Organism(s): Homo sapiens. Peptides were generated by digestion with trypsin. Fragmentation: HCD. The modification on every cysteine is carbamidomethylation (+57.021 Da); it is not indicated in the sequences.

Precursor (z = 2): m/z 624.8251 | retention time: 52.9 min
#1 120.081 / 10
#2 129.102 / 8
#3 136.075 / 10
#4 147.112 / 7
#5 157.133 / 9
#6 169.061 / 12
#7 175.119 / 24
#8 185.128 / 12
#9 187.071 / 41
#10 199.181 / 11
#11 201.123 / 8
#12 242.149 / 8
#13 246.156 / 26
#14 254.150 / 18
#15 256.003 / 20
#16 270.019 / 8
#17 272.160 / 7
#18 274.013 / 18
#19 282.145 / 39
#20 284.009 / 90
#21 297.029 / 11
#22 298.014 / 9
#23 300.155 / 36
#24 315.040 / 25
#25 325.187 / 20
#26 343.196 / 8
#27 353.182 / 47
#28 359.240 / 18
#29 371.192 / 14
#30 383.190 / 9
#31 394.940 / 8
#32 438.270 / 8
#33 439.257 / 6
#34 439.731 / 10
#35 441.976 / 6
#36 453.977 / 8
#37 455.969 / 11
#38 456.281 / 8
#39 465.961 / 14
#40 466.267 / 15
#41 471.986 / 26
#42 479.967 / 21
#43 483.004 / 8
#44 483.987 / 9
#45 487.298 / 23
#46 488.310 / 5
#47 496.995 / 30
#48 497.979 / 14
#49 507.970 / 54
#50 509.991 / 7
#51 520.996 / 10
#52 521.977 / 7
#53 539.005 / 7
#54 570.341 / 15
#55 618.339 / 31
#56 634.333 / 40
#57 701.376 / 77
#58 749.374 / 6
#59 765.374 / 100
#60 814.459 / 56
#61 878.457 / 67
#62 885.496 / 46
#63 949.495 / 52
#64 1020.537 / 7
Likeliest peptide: EGLALMM(ox)QLAR (confidence 60%); EGLALM(ox)MQLAR (confidence 35%)
The doubt is over which residue is modified.
From protein: DNA repair protein RAD51 homolog 4 (RAD51D, O75771); Location: 222-232; Organism: Homo sapiens
Annotation (top candidate): 157.133 (int(LA-CO)), 169.061 (b2-H2O), 175.119 (y1), 185.128 (int(LA)), 187.071 (b2), 242.149 (int(QL)), 246.156 (y2), 272.160 (a3), 282.145 (b3-H2O), 300.155 (b3), 343.196 (a4), 353.182 (b4-H2O), 359.240 (y3), 371.192 (b4), 383.190 (y6++), 439.731 (y7++), 466.267 (b5-H2O), 487.298 (y4), 634.333 (y5), 701.376 (y6-CH4SO), 765.374 (y6), 814.459 (y7-CH4SO), 878.457 (y7), 885.496 (y8-CH4SO), 949.495 (y8)